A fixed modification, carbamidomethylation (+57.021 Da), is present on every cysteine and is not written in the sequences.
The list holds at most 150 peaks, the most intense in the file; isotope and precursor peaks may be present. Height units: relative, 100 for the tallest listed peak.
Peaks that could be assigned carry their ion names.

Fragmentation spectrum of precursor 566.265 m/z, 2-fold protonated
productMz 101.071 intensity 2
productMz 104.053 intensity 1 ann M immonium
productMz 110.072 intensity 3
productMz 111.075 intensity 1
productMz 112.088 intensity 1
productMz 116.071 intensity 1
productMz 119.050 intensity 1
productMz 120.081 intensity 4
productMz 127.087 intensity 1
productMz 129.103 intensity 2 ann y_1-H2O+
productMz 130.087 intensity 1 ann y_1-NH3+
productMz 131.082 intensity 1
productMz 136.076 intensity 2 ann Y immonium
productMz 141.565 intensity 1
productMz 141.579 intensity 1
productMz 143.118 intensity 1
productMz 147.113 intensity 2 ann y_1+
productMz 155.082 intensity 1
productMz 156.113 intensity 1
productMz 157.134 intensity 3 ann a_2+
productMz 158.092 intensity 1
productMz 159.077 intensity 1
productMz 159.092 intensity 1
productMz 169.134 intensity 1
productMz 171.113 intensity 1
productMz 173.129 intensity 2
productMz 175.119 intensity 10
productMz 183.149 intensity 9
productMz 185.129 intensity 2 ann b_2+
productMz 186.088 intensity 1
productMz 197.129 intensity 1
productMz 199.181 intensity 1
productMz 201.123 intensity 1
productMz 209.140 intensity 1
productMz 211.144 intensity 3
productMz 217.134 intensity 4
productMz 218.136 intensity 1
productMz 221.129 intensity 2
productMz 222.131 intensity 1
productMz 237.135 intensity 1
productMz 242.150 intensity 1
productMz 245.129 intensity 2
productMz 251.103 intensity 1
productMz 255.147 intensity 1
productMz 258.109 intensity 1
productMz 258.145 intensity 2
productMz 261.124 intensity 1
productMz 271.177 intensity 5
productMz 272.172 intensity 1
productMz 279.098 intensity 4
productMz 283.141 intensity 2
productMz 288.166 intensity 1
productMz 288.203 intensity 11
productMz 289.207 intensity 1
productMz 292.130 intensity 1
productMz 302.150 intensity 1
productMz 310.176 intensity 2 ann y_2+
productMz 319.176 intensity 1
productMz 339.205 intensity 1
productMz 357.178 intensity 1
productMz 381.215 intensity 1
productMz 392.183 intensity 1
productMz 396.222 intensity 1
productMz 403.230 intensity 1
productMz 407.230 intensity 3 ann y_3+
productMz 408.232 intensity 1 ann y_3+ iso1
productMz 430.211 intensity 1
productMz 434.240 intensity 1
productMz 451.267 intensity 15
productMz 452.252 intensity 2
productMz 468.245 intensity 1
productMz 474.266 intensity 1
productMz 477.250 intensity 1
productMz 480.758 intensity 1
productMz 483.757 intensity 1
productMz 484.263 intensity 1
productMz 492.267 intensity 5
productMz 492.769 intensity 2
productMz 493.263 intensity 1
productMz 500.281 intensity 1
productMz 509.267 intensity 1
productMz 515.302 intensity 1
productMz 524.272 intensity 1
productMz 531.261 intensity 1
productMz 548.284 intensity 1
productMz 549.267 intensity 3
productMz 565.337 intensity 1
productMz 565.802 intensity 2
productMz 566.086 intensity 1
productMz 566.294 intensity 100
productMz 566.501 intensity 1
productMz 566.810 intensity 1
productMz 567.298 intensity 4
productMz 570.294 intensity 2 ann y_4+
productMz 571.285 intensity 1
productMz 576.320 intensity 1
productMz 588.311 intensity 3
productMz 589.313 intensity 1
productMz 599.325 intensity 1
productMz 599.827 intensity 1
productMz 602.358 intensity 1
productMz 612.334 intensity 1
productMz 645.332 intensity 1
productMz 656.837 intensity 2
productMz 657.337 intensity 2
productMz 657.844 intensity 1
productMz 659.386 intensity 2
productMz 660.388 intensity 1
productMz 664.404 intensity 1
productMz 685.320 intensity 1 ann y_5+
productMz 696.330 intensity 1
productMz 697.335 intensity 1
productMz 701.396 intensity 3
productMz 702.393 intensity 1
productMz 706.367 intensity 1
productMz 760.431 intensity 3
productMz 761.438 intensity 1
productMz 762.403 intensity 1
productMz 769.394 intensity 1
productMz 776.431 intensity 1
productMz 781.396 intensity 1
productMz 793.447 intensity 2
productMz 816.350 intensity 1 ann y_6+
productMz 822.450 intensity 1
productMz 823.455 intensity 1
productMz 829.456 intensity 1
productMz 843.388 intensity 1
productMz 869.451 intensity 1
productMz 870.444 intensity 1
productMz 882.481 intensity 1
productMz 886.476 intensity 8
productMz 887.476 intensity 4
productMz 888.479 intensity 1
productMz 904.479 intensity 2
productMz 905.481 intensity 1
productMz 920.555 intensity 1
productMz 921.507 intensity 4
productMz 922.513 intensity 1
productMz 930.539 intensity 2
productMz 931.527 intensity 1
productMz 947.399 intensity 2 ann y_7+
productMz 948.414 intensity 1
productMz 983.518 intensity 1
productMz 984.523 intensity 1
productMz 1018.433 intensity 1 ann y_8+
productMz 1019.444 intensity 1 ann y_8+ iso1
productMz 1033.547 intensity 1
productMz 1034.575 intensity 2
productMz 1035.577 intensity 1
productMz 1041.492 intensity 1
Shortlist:
  IAMMDYPYK - high
PTMs: none
Elemental formula: C52H78N10O14S2
Theoretical neutral mass: 1130.5140 Da
Share of listed intensity explained: 8%
Protein match: Dipeptidyl peptidase 2 (DPP7, A0A8V1AEN9)
Neutral mass: 1130.515 Da
Cleavage: one end was not made by the enzyme
Order taken from the database: none

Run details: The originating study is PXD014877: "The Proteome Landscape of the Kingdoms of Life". Recorded for this sample: organism: Gallus gallus; fraction: high-pH fraction 7. Protease for the digest: trypsin. Mass spectrometer Q Exactive, fragmentation HCD.